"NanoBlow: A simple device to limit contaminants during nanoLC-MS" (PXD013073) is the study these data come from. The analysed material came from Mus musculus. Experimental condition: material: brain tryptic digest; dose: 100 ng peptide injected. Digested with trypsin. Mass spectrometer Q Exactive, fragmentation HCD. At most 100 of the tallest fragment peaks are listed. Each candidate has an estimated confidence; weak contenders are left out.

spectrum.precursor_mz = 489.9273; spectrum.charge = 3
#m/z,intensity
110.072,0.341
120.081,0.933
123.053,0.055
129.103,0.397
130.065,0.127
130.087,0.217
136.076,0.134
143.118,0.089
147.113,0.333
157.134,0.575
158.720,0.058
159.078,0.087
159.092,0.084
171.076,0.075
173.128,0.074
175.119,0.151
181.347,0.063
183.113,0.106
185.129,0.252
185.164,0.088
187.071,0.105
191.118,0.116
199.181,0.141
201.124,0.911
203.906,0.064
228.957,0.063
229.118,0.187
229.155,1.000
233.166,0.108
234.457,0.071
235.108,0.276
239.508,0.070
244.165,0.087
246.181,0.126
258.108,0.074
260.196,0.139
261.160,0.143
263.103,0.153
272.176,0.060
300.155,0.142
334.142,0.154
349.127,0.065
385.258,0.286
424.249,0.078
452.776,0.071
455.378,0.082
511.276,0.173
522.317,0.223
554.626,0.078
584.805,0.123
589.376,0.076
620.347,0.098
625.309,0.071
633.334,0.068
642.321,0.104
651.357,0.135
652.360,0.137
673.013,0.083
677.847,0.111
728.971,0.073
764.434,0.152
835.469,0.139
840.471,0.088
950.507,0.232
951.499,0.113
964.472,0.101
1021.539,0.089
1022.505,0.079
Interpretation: LADFADALEHPLR - secure
Elemental formula: C66H102N18O20
Theoretical neutral mass: 1466.7518 Da
Mass error: +5.6 ppm
Bond coverage: 11 of 12
Order not shown by the fragments: P11-L12
Fragment matches: F immonium 120.081, a2 157.134, H immonium 110.072, y3 385.258, b2 185.129, y8 950.507, y4 522.317, y9^2 511.276, int(ADF) 334.142, y6 764.434, y1 175.119, b3 300.155, y7 835.469, y5 651.357, y10^2 584.805, y12^2 677.847, y11^2 642.321, y9 1021.539, int(ADA) 258.108